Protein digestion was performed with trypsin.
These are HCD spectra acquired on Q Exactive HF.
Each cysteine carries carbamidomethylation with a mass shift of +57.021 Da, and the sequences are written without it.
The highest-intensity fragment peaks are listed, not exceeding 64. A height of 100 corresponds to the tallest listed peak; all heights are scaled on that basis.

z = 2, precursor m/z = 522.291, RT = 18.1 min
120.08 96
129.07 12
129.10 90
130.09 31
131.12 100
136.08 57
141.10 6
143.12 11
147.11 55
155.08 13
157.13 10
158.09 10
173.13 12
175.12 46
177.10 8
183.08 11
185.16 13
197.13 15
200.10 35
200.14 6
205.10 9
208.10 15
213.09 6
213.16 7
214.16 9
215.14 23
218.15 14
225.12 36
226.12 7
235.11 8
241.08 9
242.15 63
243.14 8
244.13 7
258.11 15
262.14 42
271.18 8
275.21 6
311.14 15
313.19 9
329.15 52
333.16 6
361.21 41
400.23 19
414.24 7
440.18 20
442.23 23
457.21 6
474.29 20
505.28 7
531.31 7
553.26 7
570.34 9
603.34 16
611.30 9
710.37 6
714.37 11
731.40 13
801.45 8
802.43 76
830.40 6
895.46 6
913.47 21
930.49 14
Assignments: 147.11 [y1 +K], 262.14 [y2 +D], 361.21 [y3 +V], 474.29 [y4 +I], 603.34 [y5 +E], 731.40 [y6 +Q], 802.43 [y7 +A], 930.49 [y8 +Q], 242.15 [b2 +IQ], 313.19 [b3 +A], 129.10 [y1-H2O], 130.09 [y1-NH3], 244.13 [y2-H2O], 714.37 [y6-NH3], 913.47 [y8-NH3], 225.12 [b2-NH3], 553.26 [b5-NH3], 214.16 [a2], 311.14 [int. AQE-H2O], 329.15 [int. AQE], 442.23 [int. AQEI]
Suggested sequence: IQAQEIVDK, near certain, 99%
PTMs: none
Molecular formula: C45H78N12O16
Theoretical neutral mass: 1042.5659 Da
Explained intensity: 48%
Neutral mass: 1042.567 Da